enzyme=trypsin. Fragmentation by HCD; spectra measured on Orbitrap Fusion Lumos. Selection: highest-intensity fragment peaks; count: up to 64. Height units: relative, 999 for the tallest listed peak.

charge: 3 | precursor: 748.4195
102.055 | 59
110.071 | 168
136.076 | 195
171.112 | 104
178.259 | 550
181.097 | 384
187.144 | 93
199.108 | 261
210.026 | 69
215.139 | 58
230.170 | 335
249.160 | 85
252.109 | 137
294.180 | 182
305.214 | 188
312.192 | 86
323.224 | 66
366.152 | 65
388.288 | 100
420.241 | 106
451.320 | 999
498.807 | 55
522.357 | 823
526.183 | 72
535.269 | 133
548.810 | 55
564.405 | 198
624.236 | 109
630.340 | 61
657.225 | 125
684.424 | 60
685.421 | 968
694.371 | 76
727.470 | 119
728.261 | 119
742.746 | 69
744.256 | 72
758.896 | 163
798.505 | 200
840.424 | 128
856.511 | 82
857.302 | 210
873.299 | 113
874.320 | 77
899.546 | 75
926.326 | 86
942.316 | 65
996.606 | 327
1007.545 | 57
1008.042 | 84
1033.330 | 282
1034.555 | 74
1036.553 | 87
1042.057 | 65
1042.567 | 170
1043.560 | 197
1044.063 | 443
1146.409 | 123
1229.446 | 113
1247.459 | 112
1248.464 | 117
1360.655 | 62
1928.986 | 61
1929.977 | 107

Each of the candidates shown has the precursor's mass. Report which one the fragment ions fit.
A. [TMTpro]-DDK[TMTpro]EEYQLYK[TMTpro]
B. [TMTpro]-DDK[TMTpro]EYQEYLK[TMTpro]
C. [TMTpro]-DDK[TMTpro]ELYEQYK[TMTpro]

Choice B ([TMTpro]-DDK[TMTpro]EYQEYLK[TMTpro]). Matches among the b and y ions: 6 for A, 11 for B and 5 for C.

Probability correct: 99%
Fragment matches: 451.320 -> y_1, 564.405 -> y_2, 727.470 -> y_3, 856.511 -> y_4, 420.241 -> b_1, 535.269 -> b_2, 548.810 -> b_4^2, 630.340 -> b_5^2, 694.371 -> b_6^2, 758.896 -> b_7^2, 840.424 -> b_8^2, 742.746 -> prec-17^3, 102.055 -> immonium E, 136.076 -> immonium Y, 305.214 -> cleaved tag